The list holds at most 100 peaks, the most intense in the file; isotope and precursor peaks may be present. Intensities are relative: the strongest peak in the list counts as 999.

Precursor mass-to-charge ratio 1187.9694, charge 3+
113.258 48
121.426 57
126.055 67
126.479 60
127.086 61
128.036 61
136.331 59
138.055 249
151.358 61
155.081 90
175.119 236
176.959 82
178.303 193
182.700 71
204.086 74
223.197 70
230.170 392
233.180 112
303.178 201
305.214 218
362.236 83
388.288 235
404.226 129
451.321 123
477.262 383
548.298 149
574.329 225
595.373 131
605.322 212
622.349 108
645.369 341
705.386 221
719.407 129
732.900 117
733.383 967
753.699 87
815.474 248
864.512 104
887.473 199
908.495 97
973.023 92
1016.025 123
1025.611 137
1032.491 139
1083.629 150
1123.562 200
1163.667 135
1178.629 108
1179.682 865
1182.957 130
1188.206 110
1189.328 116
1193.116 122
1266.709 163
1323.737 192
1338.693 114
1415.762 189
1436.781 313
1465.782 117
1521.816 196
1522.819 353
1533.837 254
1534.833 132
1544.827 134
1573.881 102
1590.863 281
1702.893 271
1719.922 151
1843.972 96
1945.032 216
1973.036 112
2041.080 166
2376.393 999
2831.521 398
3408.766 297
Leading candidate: [TMTpro]-GDAGQP[Oxidation]GEK[TMTpro]GPPGAQGPP[Oxidation]GSPGPLGIAGLTGAR (prob. 70%)
Identified fragments: 127.086 -> internal GP-CO, 155.081 -> internal GP, 175.119 -> y1, 303.178 -> y3, 305.214 -> whole tag, 362.236 -> b1, 404.226 -> y4, 477.262 -> b2, 548.298 -> b3, 574.329 -> y6, 605.322 -> b4, 645.369 -> y7, 705.386 -> a5, 732.900 -> b9++, 733.383 -> b5, 815.474 -> y9, 1025.611 -> y11, 1032.491 -> b8, 1179.682 -> y13, 1266.709 -> y14, 1323.737 -> y15, 1436.781 -> y16, 1521.816 -> b10, 1522.819 -> b10 isotope, 1533.837 -> y17, 1534.833 -> y17 isotope, 1590.863 -> y18, 1843.972 -> b14, 2041.080 -> y23

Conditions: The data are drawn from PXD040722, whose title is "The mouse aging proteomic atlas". The sample material stems from Mus musculus. Sample details: strain: C57BL/6J; genotype: wild type; mixed in run: ages 6, 15, 24 and 30 months. Proteins were digested with trypsin. The experiment used Orbitrap Fusion Lumos as its mass spectrometer.